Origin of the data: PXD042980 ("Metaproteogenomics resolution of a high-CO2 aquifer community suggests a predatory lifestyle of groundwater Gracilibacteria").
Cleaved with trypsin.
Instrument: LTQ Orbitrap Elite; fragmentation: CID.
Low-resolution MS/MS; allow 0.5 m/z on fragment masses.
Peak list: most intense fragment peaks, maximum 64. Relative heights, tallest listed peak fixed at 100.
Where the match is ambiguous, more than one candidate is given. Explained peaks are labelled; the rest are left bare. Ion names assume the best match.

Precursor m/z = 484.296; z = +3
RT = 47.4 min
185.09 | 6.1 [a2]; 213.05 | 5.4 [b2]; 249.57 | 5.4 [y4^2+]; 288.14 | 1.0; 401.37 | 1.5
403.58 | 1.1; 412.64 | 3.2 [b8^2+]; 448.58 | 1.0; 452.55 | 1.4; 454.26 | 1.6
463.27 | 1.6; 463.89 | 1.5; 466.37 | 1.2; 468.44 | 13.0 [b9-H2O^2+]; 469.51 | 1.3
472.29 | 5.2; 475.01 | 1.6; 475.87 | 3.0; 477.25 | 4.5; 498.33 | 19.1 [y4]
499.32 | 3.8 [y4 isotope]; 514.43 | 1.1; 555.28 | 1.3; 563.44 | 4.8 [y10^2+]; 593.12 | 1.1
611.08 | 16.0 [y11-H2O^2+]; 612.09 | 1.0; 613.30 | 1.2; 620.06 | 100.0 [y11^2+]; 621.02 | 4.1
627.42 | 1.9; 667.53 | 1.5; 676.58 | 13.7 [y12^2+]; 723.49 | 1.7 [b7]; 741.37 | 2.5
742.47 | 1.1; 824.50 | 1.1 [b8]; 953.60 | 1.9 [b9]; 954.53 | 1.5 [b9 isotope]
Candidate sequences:
1. VLLRPSGTEPLLR | high, 95%
Chemical formula: C65H115N19O18
Theoretical neutral mass: 1449.8667 Da
Backbone bonds with an ion: 6 of 12
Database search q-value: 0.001
Order taken from the database: R4-G7, P10-R13